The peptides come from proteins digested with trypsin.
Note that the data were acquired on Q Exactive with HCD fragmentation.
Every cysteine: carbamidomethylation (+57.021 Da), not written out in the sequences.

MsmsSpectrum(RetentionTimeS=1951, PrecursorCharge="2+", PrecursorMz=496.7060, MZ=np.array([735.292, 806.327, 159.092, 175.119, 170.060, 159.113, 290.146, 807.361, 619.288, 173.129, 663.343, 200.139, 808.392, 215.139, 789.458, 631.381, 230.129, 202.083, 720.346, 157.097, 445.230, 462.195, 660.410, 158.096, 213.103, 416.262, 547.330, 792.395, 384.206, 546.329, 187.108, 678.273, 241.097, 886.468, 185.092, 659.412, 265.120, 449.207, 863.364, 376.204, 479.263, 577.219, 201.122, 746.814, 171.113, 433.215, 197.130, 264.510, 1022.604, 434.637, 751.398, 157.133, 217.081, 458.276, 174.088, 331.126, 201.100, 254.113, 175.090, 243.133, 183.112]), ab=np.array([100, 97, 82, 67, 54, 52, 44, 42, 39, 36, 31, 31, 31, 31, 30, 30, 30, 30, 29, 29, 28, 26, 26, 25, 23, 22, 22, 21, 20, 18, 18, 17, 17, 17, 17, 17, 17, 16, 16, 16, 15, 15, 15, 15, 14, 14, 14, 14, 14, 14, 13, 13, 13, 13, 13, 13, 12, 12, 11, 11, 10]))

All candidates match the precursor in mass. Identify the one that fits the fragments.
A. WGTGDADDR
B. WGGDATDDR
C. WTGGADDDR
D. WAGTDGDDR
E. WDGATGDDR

D = WAGTDGDDR.

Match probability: 0.99
Interpreted peaks: 175.119 -> y(1) +R | 290.146 -> y(2) +D | 462.195 -> y(4) +GD | 577.219 -> y(5) +D | 678.273 -> y(6) +T | 735.292 -> y(7) +G | 806.327 -> y(8) +A | 331.126 -> y(6)-NH3++ | 230.129 -> a(2) | 159.092 -> Imm-W